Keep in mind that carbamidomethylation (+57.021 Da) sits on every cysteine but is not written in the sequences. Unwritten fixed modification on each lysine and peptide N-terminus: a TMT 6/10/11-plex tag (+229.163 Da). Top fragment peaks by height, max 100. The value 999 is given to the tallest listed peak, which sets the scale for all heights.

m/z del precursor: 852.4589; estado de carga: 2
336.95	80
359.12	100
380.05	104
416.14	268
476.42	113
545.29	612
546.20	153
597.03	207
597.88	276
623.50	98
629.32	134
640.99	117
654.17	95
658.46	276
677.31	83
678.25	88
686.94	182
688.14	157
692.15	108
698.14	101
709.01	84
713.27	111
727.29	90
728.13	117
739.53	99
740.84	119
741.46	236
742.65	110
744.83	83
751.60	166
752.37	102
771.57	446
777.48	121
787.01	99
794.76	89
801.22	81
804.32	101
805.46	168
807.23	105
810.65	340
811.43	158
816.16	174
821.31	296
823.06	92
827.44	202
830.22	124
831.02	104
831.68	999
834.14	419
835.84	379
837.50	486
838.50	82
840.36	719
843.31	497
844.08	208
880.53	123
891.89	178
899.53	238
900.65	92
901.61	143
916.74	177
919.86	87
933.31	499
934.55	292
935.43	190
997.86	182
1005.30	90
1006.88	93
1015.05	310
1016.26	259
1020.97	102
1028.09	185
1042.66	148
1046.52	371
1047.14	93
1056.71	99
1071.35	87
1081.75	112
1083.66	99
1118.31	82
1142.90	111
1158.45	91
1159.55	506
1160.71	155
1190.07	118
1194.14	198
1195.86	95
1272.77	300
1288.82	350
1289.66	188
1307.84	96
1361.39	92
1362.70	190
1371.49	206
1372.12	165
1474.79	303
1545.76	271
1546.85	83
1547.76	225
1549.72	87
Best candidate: WELLQQMNVGTR, 99%
Precursor error: +0.3 ppm | Matched intensity: 27% | Cleavages seen: 8 of 11 | Neutral mass: 1702.903 Da | Residues whose order the peaks leave open: V9-R12
What each peak is: y6 = 677.31; y7 = 805.46; y8 = 933.31; y9 = 1046.52; y10 = 1159.55; y11 = 1288.82; b1 = 416.14; b2 = 545.29; b3 = 658.46; b4 = 771.57; b5 = 899.53; b7 = 1158.45; b8 = 1272.77; precursor-H2O^2 = 843.31; b5 iso1 = 900.65; y10 iso1 = 1160.71; y11 iso1 = 1289.66

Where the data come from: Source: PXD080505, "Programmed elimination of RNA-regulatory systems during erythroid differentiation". Organisms in this study: Homo sapiens and Mus musculus. Protease for the digest: trypsin. Fragmentation was done with CID. Low-resolution MS/MS; allow 0.5 m/z on fragment masses.